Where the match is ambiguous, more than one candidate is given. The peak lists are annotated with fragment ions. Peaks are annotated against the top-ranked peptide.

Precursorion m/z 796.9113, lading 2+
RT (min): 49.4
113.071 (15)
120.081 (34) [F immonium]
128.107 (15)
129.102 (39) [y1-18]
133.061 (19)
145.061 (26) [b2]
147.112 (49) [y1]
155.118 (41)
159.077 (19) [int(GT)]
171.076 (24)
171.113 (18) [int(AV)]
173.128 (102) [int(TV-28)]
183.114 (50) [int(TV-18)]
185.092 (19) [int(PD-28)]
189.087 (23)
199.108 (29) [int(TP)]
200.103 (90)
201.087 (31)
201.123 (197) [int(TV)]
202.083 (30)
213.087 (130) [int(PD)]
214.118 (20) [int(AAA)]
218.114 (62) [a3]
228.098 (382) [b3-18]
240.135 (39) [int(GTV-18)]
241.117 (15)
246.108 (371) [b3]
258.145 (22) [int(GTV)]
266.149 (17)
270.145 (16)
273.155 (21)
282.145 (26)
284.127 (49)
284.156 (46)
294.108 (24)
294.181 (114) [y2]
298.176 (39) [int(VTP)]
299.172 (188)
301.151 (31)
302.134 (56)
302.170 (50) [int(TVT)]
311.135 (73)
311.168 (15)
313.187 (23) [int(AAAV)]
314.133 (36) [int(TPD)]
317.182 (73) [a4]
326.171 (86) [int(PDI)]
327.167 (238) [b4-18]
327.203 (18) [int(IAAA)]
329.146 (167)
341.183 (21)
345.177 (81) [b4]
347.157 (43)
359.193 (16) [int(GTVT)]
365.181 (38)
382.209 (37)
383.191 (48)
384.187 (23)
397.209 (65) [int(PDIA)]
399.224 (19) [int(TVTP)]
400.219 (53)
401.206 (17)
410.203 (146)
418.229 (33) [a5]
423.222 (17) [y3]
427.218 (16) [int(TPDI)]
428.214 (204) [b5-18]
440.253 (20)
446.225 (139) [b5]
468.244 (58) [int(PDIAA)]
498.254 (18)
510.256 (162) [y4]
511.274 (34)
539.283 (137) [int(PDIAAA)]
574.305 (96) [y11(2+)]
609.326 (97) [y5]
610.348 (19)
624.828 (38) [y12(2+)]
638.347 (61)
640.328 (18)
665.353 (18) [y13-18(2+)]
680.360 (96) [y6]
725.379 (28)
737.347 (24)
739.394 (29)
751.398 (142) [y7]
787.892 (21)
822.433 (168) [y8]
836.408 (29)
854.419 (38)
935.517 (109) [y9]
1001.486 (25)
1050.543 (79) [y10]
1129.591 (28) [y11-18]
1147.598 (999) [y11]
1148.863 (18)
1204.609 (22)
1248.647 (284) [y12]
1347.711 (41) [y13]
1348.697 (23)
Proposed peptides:
1. SGTVTPDIAAAVSEFK [99%]
Precursor error: -0.8 ppm
Matched intensity: 74%
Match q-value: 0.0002
Order taken from the database: S1-G2

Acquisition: Digestion enzyme: trypsin. Acquired on Q Exactive HF with HCD.